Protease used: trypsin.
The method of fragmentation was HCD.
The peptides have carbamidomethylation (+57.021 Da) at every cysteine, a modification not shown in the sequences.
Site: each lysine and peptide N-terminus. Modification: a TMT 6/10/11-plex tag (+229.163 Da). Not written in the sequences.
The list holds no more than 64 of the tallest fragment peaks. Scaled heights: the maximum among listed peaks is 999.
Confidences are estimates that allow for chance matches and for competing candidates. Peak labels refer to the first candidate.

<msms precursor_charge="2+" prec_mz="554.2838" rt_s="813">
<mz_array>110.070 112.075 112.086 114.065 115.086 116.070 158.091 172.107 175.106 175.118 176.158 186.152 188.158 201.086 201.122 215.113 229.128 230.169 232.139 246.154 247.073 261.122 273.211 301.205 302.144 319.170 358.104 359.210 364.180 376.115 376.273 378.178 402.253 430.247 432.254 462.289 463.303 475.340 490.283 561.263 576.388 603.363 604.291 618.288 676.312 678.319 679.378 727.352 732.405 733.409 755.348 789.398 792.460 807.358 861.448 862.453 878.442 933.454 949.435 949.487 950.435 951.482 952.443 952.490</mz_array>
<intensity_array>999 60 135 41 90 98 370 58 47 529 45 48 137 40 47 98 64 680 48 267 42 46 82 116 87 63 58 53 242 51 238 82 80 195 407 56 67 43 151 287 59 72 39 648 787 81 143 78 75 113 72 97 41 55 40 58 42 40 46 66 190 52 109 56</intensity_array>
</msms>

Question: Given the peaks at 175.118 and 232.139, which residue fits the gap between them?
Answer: Here the gap is 57.021, a match for glycine (G) with its residue mass of 57.021.

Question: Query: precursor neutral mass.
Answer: With 1.00728 as the proton mass, (m/z − 1.00728) × 2 = 1106.553 Da.

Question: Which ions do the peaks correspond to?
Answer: y1 +R at 175.118, y2 +G at 232.139, y3 +S at 319.170, y4 +L at 432.254, y6 +MD at 678.319, y7 +E at 807.358, b1 +A at 301.205, b2 +E at 430.247, b4 +MD at 676.312, b5 +L at 789.398, b7 +SG at 933.454, y1-17 at 158.091, y2-17 at 215.113, y3-17 at 302.144, a1 at 273.211, a2 at 402.253, internal EMD-18 at 358.104, internal EMD at 376.115, immonium R-17 at 112.086, intact tag at 230.169

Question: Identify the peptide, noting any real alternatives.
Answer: AEMDLSGR
Estimated confidence: very strong, 99%

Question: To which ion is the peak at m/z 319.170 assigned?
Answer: m/z 319.170 is due to y3, that is, the last 3 residues (SGR), charge 1+.